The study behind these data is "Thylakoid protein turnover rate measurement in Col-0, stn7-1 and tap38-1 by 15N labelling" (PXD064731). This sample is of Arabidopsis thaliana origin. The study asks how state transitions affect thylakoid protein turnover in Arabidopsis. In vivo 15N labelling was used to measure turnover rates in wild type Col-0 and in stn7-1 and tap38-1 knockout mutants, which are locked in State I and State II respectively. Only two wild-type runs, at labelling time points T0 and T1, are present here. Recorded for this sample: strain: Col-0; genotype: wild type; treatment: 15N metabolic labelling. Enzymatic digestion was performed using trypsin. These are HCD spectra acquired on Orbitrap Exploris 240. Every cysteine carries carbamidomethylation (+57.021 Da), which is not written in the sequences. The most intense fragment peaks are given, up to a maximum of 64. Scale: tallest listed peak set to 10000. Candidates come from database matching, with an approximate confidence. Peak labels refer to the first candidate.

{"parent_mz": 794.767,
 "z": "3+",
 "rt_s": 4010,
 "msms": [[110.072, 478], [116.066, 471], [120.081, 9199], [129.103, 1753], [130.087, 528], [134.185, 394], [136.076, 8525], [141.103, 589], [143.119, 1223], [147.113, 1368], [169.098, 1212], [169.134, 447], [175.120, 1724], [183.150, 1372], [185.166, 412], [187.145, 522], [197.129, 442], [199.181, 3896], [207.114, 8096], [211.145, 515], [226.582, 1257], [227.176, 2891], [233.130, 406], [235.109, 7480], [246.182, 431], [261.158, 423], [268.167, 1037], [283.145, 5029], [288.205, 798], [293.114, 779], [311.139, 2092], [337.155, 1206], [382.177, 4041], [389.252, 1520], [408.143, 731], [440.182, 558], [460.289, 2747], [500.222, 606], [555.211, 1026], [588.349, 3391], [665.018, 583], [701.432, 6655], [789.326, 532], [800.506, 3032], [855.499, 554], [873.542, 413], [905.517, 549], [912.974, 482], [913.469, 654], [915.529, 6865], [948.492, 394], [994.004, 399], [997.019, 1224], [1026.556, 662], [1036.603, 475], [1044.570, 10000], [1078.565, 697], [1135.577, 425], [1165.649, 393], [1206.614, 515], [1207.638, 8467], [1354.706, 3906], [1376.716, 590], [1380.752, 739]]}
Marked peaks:
- 147.113: y(1)
- 246.182: y(2)
- 873.542: y(8)
- 1036.603: y(9)
- 1165.649: y(10)
- 1380.752: y(12)
- 912.974: y(16)(2+)
- 948.492: y(17)(2+)
- 997.019: y(18)(2+)
- 665.018: y(18)(3+)
- 1078.565: y(19)(2+)
- 227.176: b(2)
- 129.103: y(1)-H2O
- 130.087: y(1)-NH3
- 199.181: a(2)
- 136.076: immonium Y
- 913.469: y(16)(2+) isotope
Best candidate: LIYPAMEALSQEYGDKLTIVK
Confidence: 99%
Next best: nothing close
Molecular formula: C109H176N24O33S
Another precursor seems to contribute: AYFYEDVLQATIR (2+, m/z 794.91): y(1) 175.120, b(2) 235.109, y(2) 288.205, b(3) 382.177, y(3) 389.252, y(4) 460.289, y(5) 588.349, y(6) 701.432, y(8) 915.529, y(9) 1044.570, y(10) 1207.638, y(11) 1354.706